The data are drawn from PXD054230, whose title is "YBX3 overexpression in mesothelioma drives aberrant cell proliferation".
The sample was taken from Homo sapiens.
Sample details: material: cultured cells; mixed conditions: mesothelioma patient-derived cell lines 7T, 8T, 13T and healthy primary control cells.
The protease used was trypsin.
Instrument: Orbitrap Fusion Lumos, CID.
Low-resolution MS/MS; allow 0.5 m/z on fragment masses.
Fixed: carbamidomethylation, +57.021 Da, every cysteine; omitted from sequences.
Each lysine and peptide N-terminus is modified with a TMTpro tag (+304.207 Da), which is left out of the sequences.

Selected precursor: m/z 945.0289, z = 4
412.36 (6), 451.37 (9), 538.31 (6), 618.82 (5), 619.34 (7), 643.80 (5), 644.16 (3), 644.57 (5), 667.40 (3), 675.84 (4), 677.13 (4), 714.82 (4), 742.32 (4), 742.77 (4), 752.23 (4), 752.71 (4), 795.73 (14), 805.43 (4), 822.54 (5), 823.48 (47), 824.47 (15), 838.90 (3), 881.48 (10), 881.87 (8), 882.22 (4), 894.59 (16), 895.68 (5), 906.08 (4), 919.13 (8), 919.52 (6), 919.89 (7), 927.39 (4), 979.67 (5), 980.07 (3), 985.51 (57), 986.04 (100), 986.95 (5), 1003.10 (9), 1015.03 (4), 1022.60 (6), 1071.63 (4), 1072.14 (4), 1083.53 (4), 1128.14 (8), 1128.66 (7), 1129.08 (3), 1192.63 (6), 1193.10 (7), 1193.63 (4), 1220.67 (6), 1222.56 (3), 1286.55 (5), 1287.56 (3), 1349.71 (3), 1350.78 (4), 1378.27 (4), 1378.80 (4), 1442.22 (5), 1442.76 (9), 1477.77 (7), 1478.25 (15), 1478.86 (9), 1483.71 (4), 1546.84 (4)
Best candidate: IDPNVLLDPADEKLLEEEIQAPTSSK
Estimated probability: 90%
PTMs: only the fixed ones; Molecular formula: C149[13C]21H281N33[15N]6O55; Monoisotopic mass: 3776.0917 Da; Intensity explained: 26%; Protein: RNA polymerase II-associated factor 1 homolog (PAF1, Q8N7H5); Order not shown by the fragments: I1-L14, E16-I19, P22-S24
Fragment matches: 823.48 [y5], 894.59 [y6], 1478.25 [b21^2], 824.47 [y5 isotope], 451.37 [y1], 1442.76 [b20^2], 1128.14 [b15^2], 538.31 [y2], 1022.60 [y7], 895.68 [y6 isotope], 1378.27 [b19^2], 805.43 [y5-18], 1071.63 [b14^2]